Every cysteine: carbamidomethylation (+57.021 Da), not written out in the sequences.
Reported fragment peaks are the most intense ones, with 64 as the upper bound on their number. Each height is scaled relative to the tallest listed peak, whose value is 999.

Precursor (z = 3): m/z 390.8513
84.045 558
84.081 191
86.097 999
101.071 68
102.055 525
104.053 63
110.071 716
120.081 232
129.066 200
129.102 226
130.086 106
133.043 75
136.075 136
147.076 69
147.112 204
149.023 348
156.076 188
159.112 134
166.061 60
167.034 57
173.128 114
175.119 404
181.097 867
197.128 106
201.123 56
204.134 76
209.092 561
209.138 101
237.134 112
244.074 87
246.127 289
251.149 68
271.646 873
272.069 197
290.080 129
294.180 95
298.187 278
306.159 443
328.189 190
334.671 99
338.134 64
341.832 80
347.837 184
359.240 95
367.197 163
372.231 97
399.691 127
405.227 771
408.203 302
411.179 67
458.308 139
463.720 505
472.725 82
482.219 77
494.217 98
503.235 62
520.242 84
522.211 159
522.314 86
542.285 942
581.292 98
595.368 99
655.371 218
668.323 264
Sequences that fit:
1. EPECIHVMR - 99%
PTMs: only the fixed ones; Monoisotopic mass: 1169.5321 Da; Mass error: -0.1 ppm; Cleavages seen: 8 of 8; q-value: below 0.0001; Species: Mus musculus
What each peak is: y1 at 175.12 | y2 at 306.16 | y3 at 405.23 | y4 at 542.29 | y4++ at 271.65 | y5 at 655.37 | y5++ at 328.19 | y6++ at 408.20 | y7++ at 472.73 | y8+++ at 347.84 | y6-NH3++ at 399.69 | y7-H2O++ at 463.72 | b2-H2O at 209.09 | b3-H2O at 338.13 | a1 at 102.06 | internal HV-CO at 209.14 | internal HV at 237.13 | internal IH at 251.15 | internal EC-H2O at 272.07 | internal EC at 290.08 | internal CIH at 411.18 | imm(E-H2O) at 84.05 | imm(L/I) at 86.10 | imm(M) at 104.05 | imm(H) at 110.07 | imm(C(cam)) at 133.04

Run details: Derived from Mus musculus. Sample details: material: whole brain; genotype: microglia-specific Grb2 knockout (Cx3cr1-Cre Grb2 fl/fl); health: hydrocephalus. Peptides were produced with trypsin as the protease. Fragmentation: HCD; instrument: Q Exactive Plus.